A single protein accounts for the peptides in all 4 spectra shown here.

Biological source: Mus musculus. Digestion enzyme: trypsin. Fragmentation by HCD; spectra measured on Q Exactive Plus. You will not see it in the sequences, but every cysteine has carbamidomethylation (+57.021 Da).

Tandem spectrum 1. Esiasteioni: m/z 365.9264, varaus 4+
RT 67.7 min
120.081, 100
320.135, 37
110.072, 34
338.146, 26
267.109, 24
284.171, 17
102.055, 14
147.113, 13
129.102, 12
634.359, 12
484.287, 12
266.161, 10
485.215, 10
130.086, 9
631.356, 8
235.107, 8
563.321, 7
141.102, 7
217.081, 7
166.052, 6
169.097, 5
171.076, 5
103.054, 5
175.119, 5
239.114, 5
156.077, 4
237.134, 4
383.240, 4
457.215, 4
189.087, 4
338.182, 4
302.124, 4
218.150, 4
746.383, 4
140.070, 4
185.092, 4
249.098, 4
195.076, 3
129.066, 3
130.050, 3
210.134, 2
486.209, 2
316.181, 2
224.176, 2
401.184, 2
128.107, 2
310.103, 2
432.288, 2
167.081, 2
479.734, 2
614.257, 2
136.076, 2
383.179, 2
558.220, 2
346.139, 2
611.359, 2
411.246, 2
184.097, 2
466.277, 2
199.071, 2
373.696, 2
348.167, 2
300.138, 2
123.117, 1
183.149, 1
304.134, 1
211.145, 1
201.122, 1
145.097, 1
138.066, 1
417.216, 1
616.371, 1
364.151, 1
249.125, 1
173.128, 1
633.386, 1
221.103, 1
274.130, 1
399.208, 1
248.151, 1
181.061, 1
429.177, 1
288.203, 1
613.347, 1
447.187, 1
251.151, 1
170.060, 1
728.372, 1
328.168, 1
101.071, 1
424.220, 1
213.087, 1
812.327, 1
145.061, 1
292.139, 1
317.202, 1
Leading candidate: HEAFETDFTVHK
Confidence: 0.99
Fragment annotation:
ion	m/z
y1	147.11
y2	284.17
y3	383.24
y4	484.29
y5	631.36
y5 2+	316.18
y6	746.38
y6 2+	373.70
y7 2+	424.22
b2	267.11
b3	338.15
b4	485.22
b5	614.26
y1-H2O	129.10
y1-NH3	130.09
y2-H2O	266.16
y4-H2O	466.28
y5-H2O	613.35
y6-H2O	728.37
y8-H2O 2+	479.73
b2-H2O	249.10
b3-H2O	320.14
b7-H2O	812.33
a2	239.11
internal TV-CO	173.13
internal TD-CO	189.09
internal TD-H2O	199.07
internal TV	201.12
internal TD	217.08
internal VH	237.13
internal FT	249.13
internal TVH	338.18
internal TDF-H2O	346.14
internal TDF	364.15
imm E	102.06
imm H	110.07
imm F	120.08

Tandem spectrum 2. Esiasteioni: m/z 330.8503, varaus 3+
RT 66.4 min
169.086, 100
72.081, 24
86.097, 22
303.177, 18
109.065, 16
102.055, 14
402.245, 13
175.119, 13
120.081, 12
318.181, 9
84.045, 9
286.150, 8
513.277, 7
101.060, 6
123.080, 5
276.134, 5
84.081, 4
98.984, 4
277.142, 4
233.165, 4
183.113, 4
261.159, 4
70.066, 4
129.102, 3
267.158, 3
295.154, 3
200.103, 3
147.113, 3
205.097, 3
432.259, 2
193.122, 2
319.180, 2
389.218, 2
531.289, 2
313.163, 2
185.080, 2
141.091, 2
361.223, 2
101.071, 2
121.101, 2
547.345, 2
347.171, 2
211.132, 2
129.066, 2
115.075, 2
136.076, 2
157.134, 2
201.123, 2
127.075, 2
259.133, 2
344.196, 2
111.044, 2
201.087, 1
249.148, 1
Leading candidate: LFGAAEVQR
Confidence: 0.99
Fragment annotation:
ion	m/z
y1	175.12
y2	303.18
y3	402.25
y4	531.29
b2	261.16
b3	318.18
b4	389.22
y2-NH3	286.15
y4-H2O	513.28
a2	233.17
a4	361.22
internal GAA	200.10
internal FGA	276.13
internal FGAA	347.17
imm V	72.08
imm E-H2O	84.05
imm L/I	86.10
imm Q	101.07
imm E	102.06
imm F	120.08

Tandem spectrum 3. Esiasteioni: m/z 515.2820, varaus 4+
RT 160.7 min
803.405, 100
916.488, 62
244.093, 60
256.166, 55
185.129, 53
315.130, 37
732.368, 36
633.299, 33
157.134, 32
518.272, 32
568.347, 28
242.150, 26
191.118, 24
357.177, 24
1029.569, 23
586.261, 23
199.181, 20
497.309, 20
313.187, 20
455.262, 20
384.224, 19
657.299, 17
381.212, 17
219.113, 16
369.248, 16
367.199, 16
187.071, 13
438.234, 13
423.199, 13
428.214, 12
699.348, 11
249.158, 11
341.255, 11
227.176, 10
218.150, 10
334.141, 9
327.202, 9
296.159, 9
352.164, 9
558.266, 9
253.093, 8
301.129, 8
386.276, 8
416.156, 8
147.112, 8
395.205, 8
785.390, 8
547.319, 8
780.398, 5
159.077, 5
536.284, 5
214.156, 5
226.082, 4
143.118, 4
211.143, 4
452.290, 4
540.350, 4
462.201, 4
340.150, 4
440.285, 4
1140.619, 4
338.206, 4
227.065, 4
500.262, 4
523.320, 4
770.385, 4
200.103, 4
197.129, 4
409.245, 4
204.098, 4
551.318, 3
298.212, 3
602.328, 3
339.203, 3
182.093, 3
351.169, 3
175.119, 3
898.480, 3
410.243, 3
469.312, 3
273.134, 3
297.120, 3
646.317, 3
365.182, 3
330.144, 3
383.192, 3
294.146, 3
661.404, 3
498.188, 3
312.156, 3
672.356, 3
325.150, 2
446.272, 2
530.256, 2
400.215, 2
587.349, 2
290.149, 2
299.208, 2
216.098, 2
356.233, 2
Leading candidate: IAALQAFADQLIAVDHYAK
Confidence: 0.99
Fragment annotation:
ion	m/z
y1	147.11
y2	218.15
y3	381.21
y4	518.27
y5	633.30
y6	732.37
y7	803.41
y8	916.49
y9	1029.57
y12 2+	672.36
b2	185.13
b3	256.17
b4	369.25
b5	497.31
b6	568.35
y4-H2O	500.26
y7-H2O	785.39
y8-H2O	898.48
b6-NH3	551.32
a2	157.13
a4	341.26
a5	469.31
a6	540.35
internal AD-CO	159.08
internal AD	187.07
internal AF-CO	191.12
internal LI-CO	199.18
internal QA	200.10
internal LQ-CO	214.16
internal DQ-CO	216.10
internal AF	219.11
internal LI	227.18
internal LQ	242.15
internal DQ	244.09
internal DH	253.09
internal HY-CO	273.13
internal AFA	290.15
internal LIA	298.21
internal HY	301.13
internal ALQ	313.19
internal ADQ	315.13
internal FAD	334.14
internal VDH	352.16
internal DQL	357.18
internal AALQ	384.22
internal DHY	416.16
internal AVDH	423.20
internal ADQL	428.21
internal FADQ	462.20

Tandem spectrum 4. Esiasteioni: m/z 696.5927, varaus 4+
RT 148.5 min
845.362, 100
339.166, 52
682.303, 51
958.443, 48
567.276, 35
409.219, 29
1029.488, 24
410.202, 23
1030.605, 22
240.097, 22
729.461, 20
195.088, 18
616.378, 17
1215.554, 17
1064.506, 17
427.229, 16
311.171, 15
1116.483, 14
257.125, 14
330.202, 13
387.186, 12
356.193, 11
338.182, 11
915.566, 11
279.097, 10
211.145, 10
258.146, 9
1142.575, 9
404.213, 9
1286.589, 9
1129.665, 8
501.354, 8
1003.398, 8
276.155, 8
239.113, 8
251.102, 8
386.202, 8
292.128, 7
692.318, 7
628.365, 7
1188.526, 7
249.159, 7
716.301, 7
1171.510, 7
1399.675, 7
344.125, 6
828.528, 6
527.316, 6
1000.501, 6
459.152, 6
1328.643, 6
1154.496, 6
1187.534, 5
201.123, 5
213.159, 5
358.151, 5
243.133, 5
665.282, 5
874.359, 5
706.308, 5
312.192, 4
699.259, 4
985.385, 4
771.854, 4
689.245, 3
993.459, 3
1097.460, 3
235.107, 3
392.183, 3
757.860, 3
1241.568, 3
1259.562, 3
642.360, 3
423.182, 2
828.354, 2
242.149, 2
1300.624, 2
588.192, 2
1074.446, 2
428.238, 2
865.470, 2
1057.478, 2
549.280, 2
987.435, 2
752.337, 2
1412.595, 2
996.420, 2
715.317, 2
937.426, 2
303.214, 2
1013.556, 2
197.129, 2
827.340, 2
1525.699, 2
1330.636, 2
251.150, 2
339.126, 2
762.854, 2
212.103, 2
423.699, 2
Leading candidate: QQVAPMDDETGKELVLALYDYQEK
Confidence: 0.99
Fragment annotation:
ion	m/z
y2	276.16
y3	404.21
y4	567.28
y5	682.30
y6	845.36
y6 2+	423.18
y7	958.44
y8	1029.49
y9	1142.58
b2	257.13
b3	356.19
b4	427.23
b13 2+	715.32
b14 2+	771.85
y2-H2O	258.15
y3-H2O	386.20
y3-NH3	387.19
y5-NH3	665.28
b2-H2O	239.11
b2-NH3	240.10
b3-H2O	338.18
b3-NH3	339.17
b4-H2O	409.22
b4-NH3	410.20
b7-H2O	752.34
b9-H2O	996.42
b10-H2O	1097.46
b13-NH3	1412.60
b13-H2O 2+	706.31
b14-NH3	1525.70
b14-H2O 2+	762.85
internal LV	213.16
internal EL	243.13
internal YD-CO	251.10
internal YD	279.10
internal YQ	292.13
internal PMD	344.13
internal LYD	392.18
internal PMDD	459.15
internal PMDDE	588.19
internal PMDDET	689.25
Probable second peptide in the scan: GHYTEGAELVDSVLDVVRK, 3+, precursor 696.36. Ions: b2 195.09, y2 303.21, b3 358.15, y5 616.38, b7 716.30, y6 729.46, y7 828.53, y8 915.57

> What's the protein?
Spectrin alpha chain, non-erythrocytic 1 (Sptan1, P16546).